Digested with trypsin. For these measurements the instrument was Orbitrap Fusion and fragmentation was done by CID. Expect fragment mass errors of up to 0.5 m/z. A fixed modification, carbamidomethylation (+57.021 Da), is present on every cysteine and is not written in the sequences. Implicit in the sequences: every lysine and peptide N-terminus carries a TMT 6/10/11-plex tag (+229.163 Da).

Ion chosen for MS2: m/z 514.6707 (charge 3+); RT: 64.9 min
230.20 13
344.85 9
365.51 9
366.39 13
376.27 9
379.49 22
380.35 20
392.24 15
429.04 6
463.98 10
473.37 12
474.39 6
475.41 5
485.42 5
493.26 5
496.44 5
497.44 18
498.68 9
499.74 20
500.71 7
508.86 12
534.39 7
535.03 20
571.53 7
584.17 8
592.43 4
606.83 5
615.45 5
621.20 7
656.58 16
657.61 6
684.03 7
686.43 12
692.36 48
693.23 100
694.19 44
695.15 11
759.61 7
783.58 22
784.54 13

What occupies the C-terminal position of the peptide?
That is lysine (K).

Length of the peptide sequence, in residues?
8 residues long.

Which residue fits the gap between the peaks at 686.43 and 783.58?
Gap of 97.15 observed, consistent with residue mass 97.05 for proline (P).

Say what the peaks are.
376.27 -> y1 +K, 686.43 -> y4 +PNV, 783.58 -> y5 +P, 392.24 -> y5(2+), 344.85 -> b2(2+) +TK, 759.61 -> b3 +A, 429.04 -> b4(2+) +P, 534.39 -> b6(2+) +PN, 584.17 -> b7(2+) +V, 508.86 -> parent-H2O(3+), 784.54 -> y5 iso1

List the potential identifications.
TKAPPNVK
Estimated probability: 99%

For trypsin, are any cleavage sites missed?
1, located after K2.